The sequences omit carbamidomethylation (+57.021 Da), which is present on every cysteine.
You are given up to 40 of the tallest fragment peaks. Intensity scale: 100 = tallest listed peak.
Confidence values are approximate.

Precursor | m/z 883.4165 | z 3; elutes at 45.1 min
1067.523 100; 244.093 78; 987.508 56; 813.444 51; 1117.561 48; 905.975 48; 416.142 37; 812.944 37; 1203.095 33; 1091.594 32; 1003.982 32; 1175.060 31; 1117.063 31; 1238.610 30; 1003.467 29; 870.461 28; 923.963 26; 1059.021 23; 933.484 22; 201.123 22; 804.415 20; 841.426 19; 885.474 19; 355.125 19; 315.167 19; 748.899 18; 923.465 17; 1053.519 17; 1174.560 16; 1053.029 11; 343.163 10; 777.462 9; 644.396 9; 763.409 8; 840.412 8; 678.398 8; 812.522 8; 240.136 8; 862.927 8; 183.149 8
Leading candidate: [Carbamyl]-EAGDVCYADVYRDGTGVVEFVRK 0.99
Modified residues: carbamylation on the N-terminus | Formula: C114H174N32O39S | Mass error: -2.3 ppm | Matched intensity: 57% | Cleavages seen: 11 of 22 | From protein: Serine/arginine-rich splicing factor 1 (SRSF1, Q07955) | Observed mass: 2647.228 Da | Order taken from the database: G3-D4, Y11-V17, E19-K23
Fragment matches: {"b2": 244.093, "int GTGV": 315.167, "int AGDV": 343.163, "b4": 416.142, "y5": 678.398, "y13^2": 763.409, "y6": 777.462, "y14^2": 812.944, "y14^2 iso1": 813.444, "y15^2": 870.461, "y16^2": 905.975, "y17^2": 987.508, "y18^2": 1067.523, "y19^2": 1117.063, "y19^2 iso1": 1117.561, "y22^2": 1238.610}

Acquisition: The sample is from Homo sapiens. Sample details: material: lung tissue; clinical group: lung squamous cell carcinoma tumor; method: label-free LC-MS/MS, Q Exactive, basic reversed-phase fractionation; fraction: bRPLC fraction 06. The digestion used trypsin. Fragmentation type: HCD.